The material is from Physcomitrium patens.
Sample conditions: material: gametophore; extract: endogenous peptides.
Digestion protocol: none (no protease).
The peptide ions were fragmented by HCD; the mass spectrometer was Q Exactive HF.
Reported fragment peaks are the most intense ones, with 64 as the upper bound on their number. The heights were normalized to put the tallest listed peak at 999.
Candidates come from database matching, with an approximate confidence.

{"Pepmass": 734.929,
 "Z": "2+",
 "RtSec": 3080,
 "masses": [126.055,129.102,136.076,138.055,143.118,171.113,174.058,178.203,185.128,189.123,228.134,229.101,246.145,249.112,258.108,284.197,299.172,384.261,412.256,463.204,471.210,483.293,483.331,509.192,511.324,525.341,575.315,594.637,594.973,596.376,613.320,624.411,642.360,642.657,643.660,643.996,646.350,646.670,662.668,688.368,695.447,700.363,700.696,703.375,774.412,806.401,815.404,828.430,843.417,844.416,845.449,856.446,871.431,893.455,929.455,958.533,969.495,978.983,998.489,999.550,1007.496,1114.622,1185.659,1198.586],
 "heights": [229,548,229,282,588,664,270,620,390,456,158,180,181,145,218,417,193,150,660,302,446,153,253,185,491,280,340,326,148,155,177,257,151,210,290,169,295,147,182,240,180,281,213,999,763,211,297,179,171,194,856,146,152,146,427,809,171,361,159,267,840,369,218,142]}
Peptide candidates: {"ALVAGVIAAGAKVGSAN": 0.75, "ALVAGVLAAGAKVGSAN": 0.20}
Leucine and isoleucine cannot be told apart here.
Observed mass: 1467.843 Da
Fragment annotation, assuming the first:
y6 575.315
y7 646.350
y8 703.375
y9 774.412
y10 845.449
y11 958.533
y13 1114.622
y14 1185.659
b2 185.128
b3 284.197
b5 412.256
b6 511.324
b7 624.411
b8 695.447
y10-NH3 828.430
a5 384.261
a6 483.331
int VAG 228.134